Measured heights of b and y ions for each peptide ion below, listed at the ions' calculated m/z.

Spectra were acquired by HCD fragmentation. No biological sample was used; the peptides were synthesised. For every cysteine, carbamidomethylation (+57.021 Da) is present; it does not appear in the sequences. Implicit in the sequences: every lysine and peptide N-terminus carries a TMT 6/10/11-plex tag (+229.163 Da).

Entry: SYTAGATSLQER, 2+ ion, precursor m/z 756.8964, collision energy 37
175.119 (100) y1
304.162 (13) y2
317.202 (70) b1
432.220 (26) y3
466.743 (17) y9++
480.266 (43) b2
545.304 (9) y4
581.313 (43) b3
632.336 (13) y5
652.350 (30) b4
709.372 (43) b5
733.384 (13) y6
780.409 (52) b6
804.421 (9) y7
861.442 (43) y8
881.457 (35) b7
932.480 (52) y9
968.489 (43) b8
1033.527 (52) y10
1081.573 (17) b9
1196.591 (48) y11
1209.631 (9) b10
1338.674 (30) b11

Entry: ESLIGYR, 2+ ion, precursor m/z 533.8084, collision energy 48
175.119 (79) y1
338.182 (8) y2
359.213 (43) b1
395.204 (13) y3
446.245 (100) b2
508.288 (8) y4
559.329 (64) b3
621.372 (3) y5
672.413 (11) b4
708.404 (13) y6
729.434 (9) b5

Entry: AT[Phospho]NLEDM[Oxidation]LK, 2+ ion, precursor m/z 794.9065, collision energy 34
301.207 (83) b1
376.276 (100) y1
482.221 (34) b2
489.360 (35) y2
596.264 (11) b3
636.395 (34) y3
709.348 (18) b4
751.422 (16) y4
838.391 (15) b5
880.465 (15) y5
953.418 (25) b6
993.549 (7) y6
1107.592 (22) y7

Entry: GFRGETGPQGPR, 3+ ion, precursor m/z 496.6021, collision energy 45
165.100 (3) y3++
175.119 (56) y1
229.130 (2) y4++
272.172 (20) y2
277.656 (15) y5++
287.192 (35) b1
295.684 (18) b3++
306.167 (2) y6++
324.195 (4) b4++
329.193 (55) y3
388.716 (19) b5++
434.260 (37) b2
439.240 (17) b6++
457.252 (34) y4
467.751 (100) b7++
516.277 (19) b8++
527.773 (3) y10++
554.305 (45) y5
580.307 (20) b9++
601.307 (4) y11++
608.817 (5) b10++
611.326 (63) y6
647.383 (3) b4
712.374 (44) y7
841.416 (11) y8
877.473 (3) b6
898.438 (49) y9
934.494 (12) b7

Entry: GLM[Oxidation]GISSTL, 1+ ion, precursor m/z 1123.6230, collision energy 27
287.192 (9) b1
400.276 (36) b2
407.214 (2) y4
547.311 (43) b3
604.333 (22) b4
717.417 (100) b5
724.355 (5) y7
804.449 (45) b6
837.439 (2) y8
891.481 (41) b7
992.528 (50) b8

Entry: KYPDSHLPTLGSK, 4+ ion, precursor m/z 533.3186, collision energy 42
294.218 (3) b1++
375.749 (9) b2++
376.276 (21) y1
396.226 (6) b6+++
416.260 (3) y6++
424.276 (1) b3++
433.920 (1) b7+++
463.308 (16) y2
481.789 (100) b4++
520.329 (64) y3
525.305 (65) b5++
587.428 (6) b1
593.835 (64) b6++
633.413 (33) y4
650.377 (10) b7++
734.461 (19) y5
750.491 (3) b2
831.514 (14) y6
962.571 (7) b4
1049.603 (5) b5